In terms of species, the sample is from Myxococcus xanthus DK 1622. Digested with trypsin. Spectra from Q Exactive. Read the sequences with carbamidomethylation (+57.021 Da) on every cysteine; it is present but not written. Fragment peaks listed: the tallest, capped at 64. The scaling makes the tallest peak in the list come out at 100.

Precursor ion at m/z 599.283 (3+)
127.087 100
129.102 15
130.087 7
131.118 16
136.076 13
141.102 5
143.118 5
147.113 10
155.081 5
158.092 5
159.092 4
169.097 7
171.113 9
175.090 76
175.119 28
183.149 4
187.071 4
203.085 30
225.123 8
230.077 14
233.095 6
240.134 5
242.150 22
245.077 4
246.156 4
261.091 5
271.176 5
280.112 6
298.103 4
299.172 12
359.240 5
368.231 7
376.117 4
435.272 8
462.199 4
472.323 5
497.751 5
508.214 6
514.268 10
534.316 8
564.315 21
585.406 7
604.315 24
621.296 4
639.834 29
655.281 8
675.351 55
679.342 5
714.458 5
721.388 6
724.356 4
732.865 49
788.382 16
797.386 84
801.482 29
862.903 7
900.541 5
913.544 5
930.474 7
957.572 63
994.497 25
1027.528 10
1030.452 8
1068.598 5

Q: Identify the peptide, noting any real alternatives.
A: AMEDAAGRPAFDEFLR (confidence 90%)

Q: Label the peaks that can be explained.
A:
175.119 y1+
435.272 y3+
564.315 y4+
679.342 y5+
994.497 y8+
497.751 y8++
604.315 y10++
639.834 y11++
675.351 y12++
732.865 y13++
797.386 y14++
862.903 y15++
203.085 b2+
158.092 y1-NH3+
271.176 y2-NH3+
724.356 y13-NH3++
788.382 y14-H2O++
175.090 a2+
141.102 internal PA-CO
169.097 internal PA
187.071 internal DA
233.095 internal ME-CO
245.077 internal ED
261.091 internal ME
376.117 internal MED

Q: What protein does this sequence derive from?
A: Aminopeptidase N (MXAN_5137, Q1D232), residues 382 to 397.

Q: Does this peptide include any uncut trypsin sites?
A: No site was missed.